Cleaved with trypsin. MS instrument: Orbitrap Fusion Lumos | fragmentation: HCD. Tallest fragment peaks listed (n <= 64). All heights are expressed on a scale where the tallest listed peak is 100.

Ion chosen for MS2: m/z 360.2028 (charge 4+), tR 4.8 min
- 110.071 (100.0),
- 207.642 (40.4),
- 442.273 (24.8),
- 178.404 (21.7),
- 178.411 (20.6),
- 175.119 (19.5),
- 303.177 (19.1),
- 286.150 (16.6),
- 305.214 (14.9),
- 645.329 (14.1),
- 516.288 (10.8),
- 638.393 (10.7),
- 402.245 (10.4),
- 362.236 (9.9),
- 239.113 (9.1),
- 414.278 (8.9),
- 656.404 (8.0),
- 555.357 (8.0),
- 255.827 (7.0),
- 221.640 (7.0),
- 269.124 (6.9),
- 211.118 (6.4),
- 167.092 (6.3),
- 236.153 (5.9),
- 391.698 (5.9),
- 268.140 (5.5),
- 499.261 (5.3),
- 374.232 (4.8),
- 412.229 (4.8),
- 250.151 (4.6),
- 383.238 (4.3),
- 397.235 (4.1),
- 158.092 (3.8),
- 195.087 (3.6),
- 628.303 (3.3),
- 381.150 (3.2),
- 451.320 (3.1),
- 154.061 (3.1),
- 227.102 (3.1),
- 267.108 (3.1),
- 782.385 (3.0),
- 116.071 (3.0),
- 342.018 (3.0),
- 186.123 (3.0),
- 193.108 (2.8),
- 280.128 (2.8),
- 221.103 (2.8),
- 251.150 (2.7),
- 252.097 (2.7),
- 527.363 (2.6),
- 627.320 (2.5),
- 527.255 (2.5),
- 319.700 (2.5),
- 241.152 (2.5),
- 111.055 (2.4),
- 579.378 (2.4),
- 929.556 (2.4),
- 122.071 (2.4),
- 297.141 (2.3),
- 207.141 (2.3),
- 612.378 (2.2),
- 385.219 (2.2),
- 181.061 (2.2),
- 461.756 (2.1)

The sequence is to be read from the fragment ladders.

Converting the precursor at m/z 360.2028 (4+) to neutral mass gives 1436.782 Da.

For the y series, read from the C-terminus and start from water plus a proton (19.018):
y1 175.119: +156.101 = R
y2 303.177: +128.058 = Q
y3 402.245: +99.068 = V
y4 516.288: +114.043 = N
y5 645.329: +129.041 = E
y6 782.385: +137.056 = H
The gap from the last y ion to the whole peptide (MH+) is 655.40, which corresponds to a gap, left open

b series, reading in from the N-terminus, initial value a proton (1.007):
b1 442.273: +441.266 = H with the terminal +304.21
b2 555.357: +113.084 = L/I
b3 656.404: +101.047 = T

It matches [TMTpro]-HLTHENVQR, which is 1436.781 Da by calculation. These steps cannot tell L from I.

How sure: 0.99
Peak assignments:
ion	m/z
immonium H	110.071
y1-NH3	158.092
y1	175.119
internal TH-CO	211.118
internal TH-H2O	221.103
b1^2	221.640
internal TH	239.113
internal HE	267.108
y2-NH3	286.150
y2	303.177
intact tag	305.214
b3-H2O^2	319.700
internal HEN	381.150
y3-NH3	385.219
y6^2	391.698
b4^2	397.235
y3	402.245
a1	414.278
b1	442.273
b5^2	461.756
y4-NH3	499.261
y4	516.288
a2	527.363
b2	555.357
y5-H2O	627.320
y5-NH3	628.303
b3-H2O	638.393
y5	645.329
b3	656.404
y6	782.385